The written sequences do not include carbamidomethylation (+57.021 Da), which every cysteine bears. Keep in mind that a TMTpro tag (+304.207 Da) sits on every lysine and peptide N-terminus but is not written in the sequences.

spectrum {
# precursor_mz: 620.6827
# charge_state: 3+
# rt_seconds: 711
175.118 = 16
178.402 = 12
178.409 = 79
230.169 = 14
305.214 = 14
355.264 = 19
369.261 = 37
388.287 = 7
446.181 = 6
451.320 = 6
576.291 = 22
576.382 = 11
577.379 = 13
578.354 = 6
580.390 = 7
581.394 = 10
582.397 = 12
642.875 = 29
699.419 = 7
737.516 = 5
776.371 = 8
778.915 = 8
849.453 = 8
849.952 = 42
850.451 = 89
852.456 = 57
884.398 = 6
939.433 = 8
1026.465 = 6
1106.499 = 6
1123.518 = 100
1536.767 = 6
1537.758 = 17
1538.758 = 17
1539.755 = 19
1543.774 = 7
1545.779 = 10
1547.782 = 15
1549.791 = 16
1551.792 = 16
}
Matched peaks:
* 175.118 = y1 +R
* 576.291 = y4 +ICQ
* 776.371 = y6 +AE
* 939.433 = y7 +Y
* 1026.465 = y8 +S
* 1123.518 = y9 +P
* 737.516 = b1 +K
* 369.261 = b1(2+)
* 578.354 = b5(2+)
* 642.875 = b6(2+) +E
* 699.419 = b7(2+) +I
* 446.181 = y3-17
* 1106.499 = y9-17
* 305.214 = intact tag
Top hit: KPSYAEICQR (confident)
Modified residues: only the fixed ones | Bond coverage: 8 of 9 | Taxon: Homo sapiens

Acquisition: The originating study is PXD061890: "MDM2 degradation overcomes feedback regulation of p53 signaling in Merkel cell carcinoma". Sample source (organism): Homo sapiens. Enzyme: trypsin. The peptide ions were fragmented by HCD; the mass spectrometer was Orbitrap Fusion Lumos.